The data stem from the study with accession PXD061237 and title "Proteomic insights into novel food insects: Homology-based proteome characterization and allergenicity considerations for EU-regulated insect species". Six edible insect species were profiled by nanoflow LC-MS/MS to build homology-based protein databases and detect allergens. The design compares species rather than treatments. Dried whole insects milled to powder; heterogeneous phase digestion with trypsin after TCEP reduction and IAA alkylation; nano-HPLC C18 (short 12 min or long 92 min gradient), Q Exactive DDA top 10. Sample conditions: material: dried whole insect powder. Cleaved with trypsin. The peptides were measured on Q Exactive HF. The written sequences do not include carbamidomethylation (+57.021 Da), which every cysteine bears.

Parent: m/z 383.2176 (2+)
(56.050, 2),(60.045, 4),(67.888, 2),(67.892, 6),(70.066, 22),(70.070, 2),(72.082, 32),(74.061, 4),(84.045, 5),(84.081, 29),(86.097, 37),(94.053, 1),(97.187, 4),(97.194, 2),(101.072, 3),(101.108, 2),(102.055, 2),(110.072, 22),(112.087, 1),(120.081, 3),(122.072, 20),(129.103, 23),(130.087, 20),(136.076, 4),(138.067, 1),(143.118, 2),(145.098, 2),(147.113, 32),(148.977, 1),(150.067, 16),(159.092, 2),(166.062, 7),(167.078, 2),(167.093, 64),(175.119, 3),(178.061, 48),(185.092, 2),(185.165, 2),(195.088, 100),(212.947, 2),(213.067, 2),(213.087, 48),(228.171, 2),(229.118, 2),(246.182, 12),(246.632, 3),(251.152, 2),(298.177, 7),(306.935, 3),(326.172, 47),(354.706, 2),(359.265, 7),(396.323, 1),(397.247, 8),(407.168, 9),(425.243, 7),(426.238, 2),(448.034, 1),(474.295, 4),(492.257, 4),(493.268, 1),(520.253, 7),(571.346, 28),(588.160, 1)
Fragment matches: b2 (195.09) | a2 (167.09) | int(PD) (213.09) | int(PDI) (326.17) | imm(L/I) (86.10) | imm(V) (72.08) | y1 (147.11) | imm(K-NH3) (84.08) | y5 (571.35) | y1-H2O (129.10) | imm(P) (70.07) | imm(H) (110.07) | y1-NH3 (130.09) | y2 (246.18) | b4 (407.17) | b5 (520.25) | int(PDIV) (425.24) | y3 (359.27) | a5 (492.26) | y4 (474.30) | y6 2+ (354.71) | int(DI) (229.12) | imm(K) (101.11) | y2-H2O (228.17) | int(PD-CO) (185.09)
Candidate: GHPDIVK - 99%
Modifications: none | Elemental formula: C34H56N10O10 | Error: +3.3 ppm | Cleavages seen: 6 of 6 | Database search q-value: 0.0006 | Source protein: Vitellogenin A (VgA, A0A1L5LBJ0) | Location: 137-143 | Precursor neutral mass: 764.421 Da | Termini: one end was not made by the enzyme